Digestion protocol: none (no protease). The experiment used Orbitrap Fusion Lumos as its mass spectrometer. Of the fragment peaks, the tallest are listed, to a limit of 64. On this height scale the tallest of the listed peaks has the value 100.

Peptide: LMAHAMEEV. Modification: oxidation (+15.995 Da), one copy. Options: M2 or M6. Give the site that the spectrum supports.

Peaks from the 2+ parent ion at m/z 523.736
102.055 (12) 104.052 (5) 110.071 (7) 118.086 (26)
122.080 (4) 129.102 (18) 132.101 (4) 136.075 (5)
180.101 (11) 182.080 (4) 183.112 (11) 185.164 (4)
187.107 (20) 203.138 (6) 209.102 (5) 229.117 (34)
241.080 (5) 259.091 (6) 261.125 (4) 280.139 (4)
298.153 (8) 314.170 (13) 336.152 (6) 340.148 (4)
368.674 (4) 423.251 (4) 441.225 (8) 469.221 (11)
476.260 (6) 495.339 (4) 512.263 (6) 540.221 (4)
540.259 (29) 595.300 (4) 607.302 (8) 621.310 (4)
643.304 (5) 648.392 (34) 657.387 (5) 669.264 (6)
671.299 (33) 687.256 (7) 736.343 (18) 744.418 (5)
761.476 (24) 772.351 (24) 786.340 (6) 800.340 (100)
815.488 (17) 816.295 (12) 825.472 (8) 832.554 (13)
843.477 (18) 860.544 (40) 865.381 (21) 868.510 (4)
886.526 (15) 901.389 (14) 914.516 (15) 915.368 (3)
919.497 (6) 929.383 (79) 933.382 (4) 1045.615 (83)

The fragment evidence, b4 at 469.221, b5 at 540.259 and y7 at 786.340, agrees with M2 but not with M6. The residue carrying it is M2: LM(+15.99)AHAMEEV.

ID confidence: secure
Annotation:
b7: 800.340
b8: 929.383
y2-H2O: 229.117
b6: 671.299
b5: 540.259
y1: 118.086
a7: 772.351
b8-CH4SO: 865.381
b7-CH4SO: 736.343
a8: 901.389
imm E: 102.055
b4: 469.221
a4: 441.225
b6-CH4SO: 607.302
imm H: 110.071
b5-CH4SO: 476.260
a5: 512.263
b6++: 336.152
y7: 786.340
a6: 643.304
imm M: 104.052
y8: 933.382
b2: 261.125
internal AHA: 280.139
y8-H2O: 915.368